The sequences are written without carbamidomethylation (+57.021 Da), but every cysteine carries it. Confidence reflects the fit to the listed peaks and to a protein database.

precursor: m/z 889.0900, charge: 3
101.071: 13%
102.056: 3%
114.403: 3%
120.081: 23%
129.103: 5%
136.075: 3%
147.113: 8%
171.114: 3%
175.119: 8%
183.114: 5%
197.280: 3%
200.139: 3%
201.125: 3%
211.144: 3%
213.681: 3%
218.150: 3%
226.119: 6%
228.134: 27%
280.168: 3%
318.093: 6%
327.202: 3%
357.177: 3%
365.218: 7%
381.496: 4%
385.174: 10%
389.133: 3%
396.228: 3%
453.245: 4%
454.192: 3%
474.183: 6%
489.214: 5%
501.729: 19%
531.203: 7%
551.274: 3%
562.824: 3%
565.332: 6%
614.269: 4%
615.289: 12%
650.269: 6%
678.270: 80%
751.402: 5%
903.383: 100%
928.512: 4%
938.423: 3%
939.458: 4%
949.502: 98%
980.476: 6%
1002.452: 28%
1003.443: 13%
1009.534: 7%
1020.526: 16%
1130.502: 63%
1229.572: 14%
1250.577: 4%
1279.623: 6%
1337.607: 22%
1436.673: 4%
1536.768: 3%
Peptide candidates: {"[Acetyl]-M[Oxidation]FHGFPQVQVVSDDAPTGESIFAK": "very high"}
Mods: acetylation on the N-terminus and oxidation on M1 | Calculated monoisotopic mass: 2664.2530 Da | Species: Trypanosoma brucei | Measured neutral mass: 2664.248 Da | Order not shown by the fragments: M1-H3, P6-Q7, P16-T17, G18-E19, S20-I21
Ions assigned: 903.383 is b_7; 949.502 is y_9; 678.270 is b_5; 1130.502 is b_9; 1002.452 is b_8; 228.134 is internal-QV; 120.081 is immonium F; 1337.607 is y_13; 501.729 is b_8²⁺; 1020.526 is y_10; 1229.572 is b_10; 101.071 is immonium Q; 615.289 is b_10²⁺; 385.174 is internal-DAPT; 147.113 is y_1; 365.218 is y_3; 531.203 is b_4; 226.119 is internal-PQ; 474.183 is b_3; 565.332 is y_5; 318.093 is internal-SDD; 129.103 is y_1-H2O; 751.402 is y_7; 183.114 is y_3²⁺; 614.269 is b_5-CH4SO; 1436.673 is y_14; 1250.577 is y_12; 453.245 is internal-PQVQ; 389.133 is internal-SDDA; 200.139 is y_2-H2O; 327.202 is internal-VQV; 218.150 is y_2; 201.125 is y_2-NH3; 102.056 is immonium E

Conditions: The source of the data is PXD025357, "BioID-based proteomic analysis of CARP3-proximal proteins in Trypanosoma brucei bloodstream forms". Taxon: Trypanosoma brucei. Conditions of this sample: material: cells; time: bloodstream form. The protease used was trypsin. Instrument of acquisition: Q Exactive. Fragment m/z values are singly charged equivalents where a charge could be assigned, and as recorded otherwise.